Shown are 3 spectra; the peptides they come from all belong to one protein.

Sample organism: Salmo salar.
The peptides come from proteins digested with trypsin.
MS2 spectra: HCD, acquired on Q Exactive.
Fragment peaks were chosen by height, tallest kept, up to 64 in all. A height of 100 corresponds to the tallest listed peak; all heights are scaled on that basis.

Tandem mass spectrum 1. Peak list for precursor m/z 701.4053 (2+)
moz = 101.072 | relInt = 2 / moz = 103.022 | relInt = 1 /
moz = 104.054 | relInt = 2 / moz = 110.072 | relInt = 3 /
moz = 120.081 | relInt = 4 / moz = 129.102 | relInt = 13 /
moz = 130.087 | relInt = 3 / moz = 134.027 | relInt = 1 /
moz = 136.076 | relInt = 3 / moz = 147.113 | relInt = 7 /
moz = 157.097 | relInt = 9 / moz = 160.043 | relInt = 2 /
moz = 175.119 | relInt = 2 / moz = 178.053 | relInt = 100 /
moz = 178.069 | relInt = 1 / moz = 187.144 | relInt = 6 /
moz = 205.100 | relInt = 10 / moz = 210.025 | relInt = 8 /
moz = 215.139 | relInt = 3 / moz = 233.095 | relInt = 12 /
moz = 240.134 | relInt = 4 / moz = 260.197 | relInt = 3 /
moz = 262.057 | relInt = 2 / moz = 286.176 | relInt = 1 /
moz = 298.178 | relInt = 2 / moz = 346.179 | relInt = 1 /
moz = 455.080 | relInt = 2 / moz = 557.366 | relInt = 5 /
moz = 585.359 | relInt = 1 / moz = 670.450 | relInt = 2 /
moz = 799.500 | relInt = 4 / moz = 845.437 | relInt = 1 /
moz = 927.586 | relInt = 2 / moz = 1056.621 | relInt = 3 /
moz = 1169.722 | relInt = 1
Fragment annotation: 147.113 [y(1)]; 260.197 [y(2)]; 557.366 [y(5)]; 670.450 [y(6)]; 799.500 [y(7)]; 927.586 [y(8)]; 1056.621 [y(9)]; 1169.722 [y(10)]; 585.359 [y(10)^2+]; 233.095 [b(2)]; 346.179 [b(3)]; 845.437 [b(7)]; 129.102 [y(1)-H2O]; 130.087 [y(1)-NH3]; 205.100 [a(2)]; 298.178 [internal-LPS]; 104.054 [immonium M]
First choice: TMIEKELPSLLK - 0.99

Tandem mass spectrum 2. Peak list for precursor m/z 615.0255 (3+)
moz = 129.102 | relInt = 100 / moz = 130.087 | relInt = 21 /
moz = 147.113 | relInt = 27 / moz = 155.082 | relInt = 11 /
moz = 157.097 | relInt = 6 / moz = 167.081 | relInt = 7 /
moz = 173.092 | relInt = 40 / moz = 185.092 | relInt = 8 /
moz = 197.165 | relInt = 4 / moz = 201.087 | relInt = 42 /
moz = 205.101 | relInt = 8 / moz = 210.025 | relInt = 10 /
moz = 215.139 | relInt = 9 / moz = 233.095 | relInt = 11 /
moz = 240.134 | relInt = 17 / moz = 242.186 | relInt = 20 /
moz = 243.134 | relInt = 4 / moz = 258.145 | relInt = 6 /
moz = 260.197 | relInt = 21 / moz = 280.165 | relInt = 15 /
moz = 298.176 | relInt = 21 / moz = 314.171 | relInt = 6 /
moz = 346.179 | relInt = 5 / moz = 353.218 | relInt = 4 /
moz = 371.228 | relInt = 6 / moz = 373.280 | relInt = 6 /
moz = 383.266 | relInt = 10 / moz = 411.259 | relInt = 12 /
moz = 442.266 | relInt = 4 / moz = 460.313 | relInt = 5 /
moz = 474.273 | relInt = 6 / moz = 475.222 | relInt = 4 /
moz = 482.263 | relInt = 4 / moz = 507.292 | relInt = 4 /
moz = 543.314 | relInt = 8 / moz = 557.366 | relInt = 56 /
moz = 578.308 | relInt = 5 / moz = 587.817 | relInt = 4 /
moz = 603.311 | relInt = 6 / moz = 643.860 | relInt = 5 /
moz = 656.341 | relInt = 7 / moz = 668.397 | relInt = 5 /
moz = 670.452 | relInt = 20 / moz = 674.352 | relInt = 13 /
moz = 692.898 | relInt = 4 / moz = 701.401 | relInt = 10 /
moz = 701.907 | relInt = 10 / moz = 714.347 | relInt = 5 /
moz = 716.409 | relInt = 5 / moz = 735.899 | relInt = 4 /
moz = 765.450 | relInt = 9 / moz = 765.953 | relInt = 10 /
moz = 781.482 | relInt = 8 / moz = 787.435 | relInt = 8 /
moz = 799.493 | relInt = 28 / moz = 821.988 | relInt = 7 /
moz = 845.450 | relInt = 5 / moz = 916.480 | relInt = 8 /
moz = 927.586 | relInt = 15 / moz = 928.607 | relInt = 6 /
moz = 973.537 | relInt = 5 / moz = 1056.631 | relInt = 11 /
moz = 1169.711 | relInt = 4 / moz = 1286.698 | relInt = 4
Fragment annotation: 147.113 [y(1)]; 260.197 [y(2)]; 373.280 [y(3)]; 460.313 [y(4)]; 557.366 [y(5)]; 670.452 [y(6)]; 799.493 [y(7)]; 927.586 [y(8)]; 1056.631 [y(9)]; 1169.711 [y(10)]; 701.401 [y(12)^2+]; 765.450 [y(13)^2+]; 821.988 [y(14)^2+]; 201.087 [b(2)]; 314.171 [b(3)]; 442.266 [b(4)]; 543.314 [b(5)]; 674.352 [b(6)]; 787.435 [b(7)]; 916.480 [b(8)]; 1286.698 [b(11)]; 643.860 [b(11)^2+]; 735.899 [b(13)^2+]; 129.102 [y(1)-H2O]; 130.087 [y(1)-NH3]; 242.186 [y(2)-H2O]; 781.482 [y(7)-H2O]; 656.341 [b(6)-H2O]; 578.308 [b(10)-H2O^2+]; 173.092 [a(2)]; 157.097 [internal-PS-CO]; 167.081 [internal-PS-H2O]; 185.092 [internal-PS]; 205.101 [internal-TM-CO]; 215.139 [internal-EL-CO]; 233.095 [internal-TM]; 240.134 [internal-EK-H2O]; 243.134 [internal-EL]; 258.145 [internal-EK]; 280.165 [internal-LPS-H2O]; 298.176 [internal-LPS]; 346.179 [internal-TMI]; 353.218 [internal-ELK-H2O]; 371.228 [internal-ELK]; 411.259 [internal-LPSL]; 474.273 [internal-LKTM]; 475.222 [internal-TMIE]; 701.907 [y(12)^2+ iso1]; 765.953 [y(13)^2+ iso1]
First choice: AELKTMIEKELPSLLK - 0.99

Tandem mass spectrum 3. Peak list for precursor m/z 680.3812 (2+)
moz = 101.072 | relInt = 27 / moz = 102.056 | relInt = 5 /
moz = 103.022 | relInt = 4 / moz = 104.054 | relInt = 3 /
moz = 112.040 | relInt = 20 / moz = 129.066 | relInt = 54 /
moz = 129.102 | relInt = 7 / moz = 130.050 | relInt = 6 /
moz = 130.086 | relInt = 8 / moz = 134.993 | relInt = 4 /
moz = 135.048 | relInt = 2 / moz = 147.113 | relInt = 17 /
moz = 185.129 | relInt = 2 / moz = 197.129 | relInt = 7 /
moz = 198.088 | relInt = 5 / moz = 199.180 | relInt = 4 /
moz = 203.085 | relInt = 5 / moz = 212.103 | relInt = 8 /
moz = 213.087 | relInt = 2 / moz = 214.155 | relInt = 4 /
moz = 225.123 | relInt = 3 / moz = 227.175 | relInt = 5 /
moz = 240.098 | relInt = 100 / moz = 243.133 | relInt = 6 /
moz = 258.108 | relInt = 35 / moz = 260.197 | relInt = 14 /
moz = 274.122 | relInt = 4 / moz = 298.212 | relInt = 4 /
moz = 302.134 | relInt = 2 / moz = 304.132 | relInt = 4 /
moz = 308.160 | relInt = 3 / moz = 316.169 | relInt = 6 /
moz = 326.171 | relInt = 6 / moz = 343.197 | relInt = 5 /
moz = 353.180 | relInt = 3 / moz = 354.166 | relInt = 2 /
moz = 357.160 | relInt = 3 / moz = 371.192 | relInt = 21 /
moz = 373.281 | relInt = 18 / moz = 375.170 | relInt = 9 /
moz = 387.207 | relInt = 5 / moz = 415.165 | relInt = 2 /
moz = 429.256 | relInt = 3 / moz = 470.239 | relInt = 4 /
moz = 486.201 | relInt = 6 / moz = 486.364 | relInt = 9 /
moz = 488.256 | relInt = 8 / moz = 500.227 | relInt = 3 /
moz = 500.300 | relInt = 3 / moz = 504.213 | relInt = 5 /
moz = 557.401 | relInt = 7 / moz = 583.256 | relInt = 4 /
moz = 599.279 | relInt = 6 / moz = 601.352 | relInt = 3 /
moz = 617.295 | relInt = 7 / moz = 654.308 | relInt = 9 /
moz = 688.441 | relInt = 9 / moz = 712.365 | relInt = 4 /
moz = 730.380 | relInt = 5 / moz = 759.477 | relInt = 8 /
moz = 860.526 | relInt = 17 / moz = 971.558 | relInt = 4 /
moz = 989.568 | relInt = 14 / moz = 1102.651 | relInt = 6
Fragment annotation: 147.113 [y(1)]; 260.197 [y(2)]; 373.281 [y(3)]; 486.364 [y(4)]; 557.401 [y(5)]; 688.441 [y(6)]; 759.477 [y(7)]; 860.526 [y(8)]; 989.568 [y(9)]; 1102.651 [y(10)]; 130.050 [b(1)]; 258.108 [b(2)]; 371.192 [b(3)]; 129.102 [y(1)-H2O]; 130.086 [y(1)-NH3]; 971.558 [y(9)-H2O]; 240.098 [b(2)-H2O]; 353.180 [b(3)-H2O]; 354.166 [b(3)-NH3]; 654.308 [b(6)-H2O]; 102.056 [a(1)]; 343.197 [a(3)]; 185.129 [internal-AI]; 199.180 [internal-IL-CO]; 203.085 [internal-AM]; 225.123 [internal-LE-H2O]; 227.175 [internal-IL]; 243.133 [internal-LE]; 274.122 [internal-AMA]; 298.212 [internal-AIL]; 302.134 [internal-ETA]; 304.132 [internal-TAM]; 316.169 [internal-MAI]; 375.170 [internal-TAMA]; 387.207 [internal-AMAI]; 101.072 [immonium Q]; 104.054 [immonium M]
First choice: (+42.01)-SQLETAMAILLK - 0.99

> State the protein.
Protein S100-P (LOC106608552, A0A1S3SCC1).

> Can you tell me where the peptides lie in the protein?
SQLETAMAILLK (2-13), AELKTMIEKELPSLLK (31-46), TMIEKELPSLLK (35-46).

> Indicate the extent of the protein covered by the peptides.
The coverage comes to 28 of 92 residues, or 30%.